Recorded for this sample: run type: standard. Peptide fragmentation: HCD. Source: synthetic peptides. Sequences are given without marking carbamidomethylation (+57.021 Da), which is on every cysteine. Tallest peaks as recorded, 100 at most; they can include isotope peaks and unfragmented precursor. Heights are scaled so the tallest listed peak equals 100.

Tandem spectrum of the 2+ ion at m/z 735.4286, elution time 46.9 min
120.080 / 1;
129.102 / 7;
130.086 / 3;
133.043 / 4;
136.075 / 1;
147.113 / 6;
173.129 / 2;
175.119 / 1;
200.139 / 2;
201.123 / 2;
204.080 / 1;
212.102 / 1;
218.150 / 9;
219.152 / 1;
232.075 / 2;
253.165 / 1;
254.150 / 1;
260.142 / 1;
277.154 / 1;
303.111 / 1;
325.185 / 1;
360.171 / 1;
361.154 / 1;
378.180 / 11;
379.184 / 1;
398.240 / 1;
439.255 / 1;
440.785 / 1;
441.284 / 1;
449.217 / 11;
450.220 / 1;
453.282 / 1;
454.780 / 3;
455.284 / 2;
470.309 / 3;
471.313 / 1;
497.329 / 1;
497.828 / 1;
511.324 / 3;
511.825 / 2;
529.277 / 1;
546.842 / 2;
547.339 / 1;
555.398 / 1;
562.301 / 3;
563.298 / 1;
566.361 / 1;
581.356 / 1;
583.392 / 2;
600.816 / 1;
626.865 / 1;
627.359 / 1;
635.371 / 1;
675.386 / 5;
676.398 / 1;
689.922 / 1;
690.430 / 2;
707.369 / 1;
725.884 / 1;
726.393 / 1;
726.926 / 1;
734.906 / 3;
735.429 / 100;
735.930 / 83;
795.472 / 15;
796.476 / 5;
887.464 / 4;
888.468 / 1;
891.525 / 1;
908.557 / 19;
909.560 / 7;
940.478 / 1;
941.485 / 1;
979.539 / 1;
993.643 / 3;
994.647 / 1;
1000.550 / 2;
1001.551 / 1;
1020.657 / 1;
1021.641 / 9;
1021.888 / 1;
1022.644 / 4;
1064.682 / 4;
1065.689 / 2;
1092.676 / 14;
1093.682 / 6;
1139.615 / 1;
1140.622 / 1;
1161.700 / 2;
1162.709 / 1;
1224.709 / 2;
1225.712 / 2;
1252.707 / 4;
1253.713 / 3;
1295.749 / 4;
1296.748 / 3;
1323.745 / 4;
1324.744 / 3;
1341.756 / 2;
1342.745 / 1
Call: SLIRLPDIIACAK (confident, 99%)
PTMs: only the fixed ones | Elemental formula: C65H116N18O18S | Intensity explained: 92% | Bonds covered: 9 of 12 | Order not shown by the fragments: S1-L2, I3-R4, P6-D7
Matched peaks: 147.11 is y1, 218.15 is y2, 378.18 is y3, 449.22 is y4, 562.30 is y5, 675.39 is y6, 887.46 is y8, 1000.55 is y9, 635.37 is y11(2+), 201.12 is b2, 470.31 is b4, 583.39 is b5, 795.47 is b7, 398.24 is b7(2+), 908.56 is b8, 454.78 is b8(2+), 1021.64 is b9, 511.32 is b9(2+), 1092.68 is b10, 546.84 is b10(2+), 1252.71 is b11, 1323.75 is b12, 129.10 is y1-H2O, 130.09 is y1-NH3, 200.14 is y2-H2O, 360.17 is y3-H2O, 361.15 is y3-NH3, 1139.62 is y10-NH3, 453.28 is b4-NH3, 566.36 is b5-NH3, 891.53 is b8-NH3, 173.13 is a2, 555.40 is a5, 993.64 is a9, 1064.68 is a10, 1224.71 is a11, 1295.75 is a12, 735.43 is prec(2+), 204.08 is AC-CO internal, 232.08 is AC internal, 303.11 is ACA internal, 439.26 is LPDI internal, 133.04 is Imm-C(cam), 219.15 is y2 iso1, 379.18 is y3 iso1, 450.22 is y4 iso1, 455.28 is b8(2+) iso1, 471.31 is b4 iso1, 511.83 is b9(2+) iso1, 547.34 is b10(2+) iso1, 735.93 is prec(2+) iso1, 796.48 is b7 iso1, 888.47 is y8 iso1, 909.56 is b8 iso1, 994.65 is a9 iso1, 1001.55 is y9 iso1, 1022.64 is b9 iso1, 1065.69 is a10 iso1, 1093.68 is b10 iso1, 1140.62 is y10-NH3 iso1, 1225.71 is a11 iso1, 1253.71 is b11 iso1, 1296.75 is a12 iso1, 1324.74 is b12 iso1